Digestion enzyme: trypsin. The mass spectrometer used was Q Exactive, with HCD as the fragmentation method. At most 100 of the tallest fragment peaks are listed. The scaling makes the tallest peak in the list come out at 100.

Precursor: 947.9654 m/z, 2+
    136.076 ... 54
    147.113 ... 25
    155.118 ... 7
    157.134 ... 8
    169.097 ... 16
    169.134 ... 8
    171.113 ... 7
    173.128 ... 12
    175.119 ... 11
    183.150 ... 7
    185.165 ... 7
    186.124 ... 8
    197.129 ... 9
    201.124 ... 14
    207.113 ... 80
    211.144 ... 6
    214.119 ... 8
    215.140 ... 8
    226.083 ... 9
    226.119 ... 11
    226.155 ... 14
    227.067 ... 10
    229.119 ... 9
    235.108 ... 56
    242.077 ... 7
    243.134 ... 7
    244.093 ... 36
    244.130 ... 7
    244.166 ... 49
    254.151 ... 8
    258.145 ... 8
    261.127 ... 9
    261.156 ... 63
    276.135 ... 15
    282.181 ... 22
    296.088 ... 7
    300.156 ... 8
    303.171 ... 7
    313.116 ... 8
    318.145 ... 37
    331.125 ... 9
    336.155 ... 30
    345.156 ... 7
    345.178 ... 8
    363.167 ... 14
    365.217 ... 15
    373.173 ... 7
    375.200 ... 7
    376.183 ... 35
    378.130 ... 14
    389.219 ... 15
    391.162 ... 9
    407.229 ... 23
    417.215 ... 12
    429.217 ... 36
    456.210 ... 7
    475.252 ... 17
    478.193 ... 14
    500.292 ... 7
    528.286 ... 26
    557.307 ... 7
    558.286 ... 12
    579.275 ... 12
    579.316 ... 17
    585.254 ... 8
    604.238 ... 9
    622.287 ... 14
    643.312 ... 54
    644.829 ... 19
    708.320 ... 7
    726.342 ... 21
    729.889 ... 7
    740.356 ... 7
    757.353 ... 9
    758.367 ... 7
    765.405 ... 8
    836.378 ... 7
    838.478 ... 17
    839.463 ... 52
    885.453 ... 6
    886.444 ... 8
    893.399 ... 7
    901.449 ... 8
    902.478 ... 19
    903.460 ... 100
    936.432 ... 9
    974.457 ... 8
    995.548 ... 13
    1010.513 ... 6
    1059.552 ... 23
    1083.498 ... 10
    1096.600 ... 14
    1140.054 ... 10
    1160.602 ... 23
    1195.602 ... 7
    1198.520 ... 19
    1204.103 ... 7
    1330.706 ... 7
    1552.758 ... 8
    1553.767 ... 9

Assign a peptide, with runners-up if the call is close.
{"SFQDSGLTGVPALM[Oxidation]VN[Deamidated]NK": "95%"}

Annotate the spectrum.
147.113 y1 | 207.113 a2 | 235.108 b2 | 244.130 y2-17 | 254.151 int. GVP | 258.145 int. SGL | 261.156 y2 | 282.181 int. PAL | 313.116 int. QDS-18 | 331.125 int. QDS | 345.156 b3-18 | 363.167 b3 | 373.173 int. DSGL | 376.183 y3 | 391.162 int. FQD | 429.217 int. PALM[Oxidation] | 475.252 y4 | 478.193 b4 | 528.286 int. PALM[Oxidation]V | 558.286 y5-64 | 604.238 b6-18 | 622.287 y5 | 643.312 int. PALM[Oxidation]VN[Deamidated] | 758.367 y15-17^2+ | 836.378 b8 | 839.463 y8-64 | 893.399 b9 | 903.460 y8 | 974.457 b10-18 | 995.548 y10-64 | 1059.552 y10 | 1096.600 y11-64 | 1160.602 y11 | 1330.706 y13